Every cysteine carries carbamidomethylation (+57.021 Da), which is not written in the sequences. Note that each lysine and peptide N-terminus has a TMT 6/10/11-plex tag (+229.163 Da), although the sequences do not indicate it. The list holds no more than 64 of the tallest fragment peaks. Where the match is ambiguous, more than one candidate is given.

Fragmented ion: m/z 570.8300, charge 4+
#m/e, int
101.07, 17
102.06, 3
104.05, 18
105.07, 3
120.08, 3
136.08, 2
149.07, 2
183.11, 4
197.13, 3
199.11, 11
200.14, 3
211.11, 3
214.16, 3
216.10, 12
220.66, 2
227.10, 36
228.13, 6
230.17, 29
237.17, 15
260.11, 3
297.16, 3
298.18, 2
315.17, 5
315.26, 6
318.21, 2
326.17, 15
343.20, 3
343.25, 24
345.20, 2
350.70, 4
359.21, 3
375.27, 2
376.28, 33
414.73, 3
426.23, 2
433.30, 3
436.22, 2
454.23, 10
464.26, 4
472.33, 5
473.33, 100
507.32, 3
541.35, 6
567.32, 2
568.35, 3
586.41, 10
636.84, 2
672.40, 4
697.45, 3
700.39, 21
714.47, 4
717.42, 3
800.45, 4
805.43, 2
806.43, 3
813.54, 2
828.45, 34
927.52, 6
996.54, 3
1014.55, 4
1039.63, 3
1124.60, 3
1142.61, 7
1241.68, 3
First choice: LPEMQVSQVPEVQLPK (confidence 90%)
Modifications: only the fixed ones
Calculated mass: 2279.2965 Da
Share of listed intensity explained: 87%
Backbone bonds with an ion: 12 of 15
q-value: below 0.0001
Protein: Periaxin (Prx, O55103)
Organism: Mus musculus
Order not shown by the fragments: P2-M4, P10-E11
Ions assigned: 101.07 (imm(Q)) | 102.06 (imm(E)) | 104.05 (imm(M)) | 197.13 (internal-VP) | 199.11 (internal-PE-CO) | 200.14 (internal-QV-CO) | 216.10 (internal-SQ) | 227.10 (internal-PE) | 228.13 (internal-QV) | 230.17 (tag ion) | 237.17 (y2²⁺) | 260.11 (internal-MQ) | 297.16 (internal-QVS-H2O) | 315.17 (internal-QVS) | 315.26 (a1) | 326.17 (internal-VPE) | 343.25 (b1) | 376.28 (y1) | 454.23 (internal-QVPE) | 473.33 (y2) | 541.35 (a3) | 567.32 (internal-PEVQL) | 586.41 (y3) | 672.40 (a4) | 697.45 (y4-NH3) | 700.39 (b4) | 714.47 (y4) | 800.45 (a5) | 813.54 (y5) | 828.45 (b5) | 927.52 (b6) | 996.54 (b7-H2O) | 1014.55 (b7) | 1039.63 (y7) | 1124.60 (b8-H2O) | 1142.61 (b8) | 1241.68 (b9)

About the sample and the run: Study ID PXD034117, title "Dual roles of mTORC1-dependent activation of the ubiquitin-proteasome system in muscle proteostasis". The sample was taken from Mus musculus. Recorded for this sample: material: skeletal muscle. The proteins underwent trypsin digestion. The mass spectrometer used for acquisition was Q Exactive HF.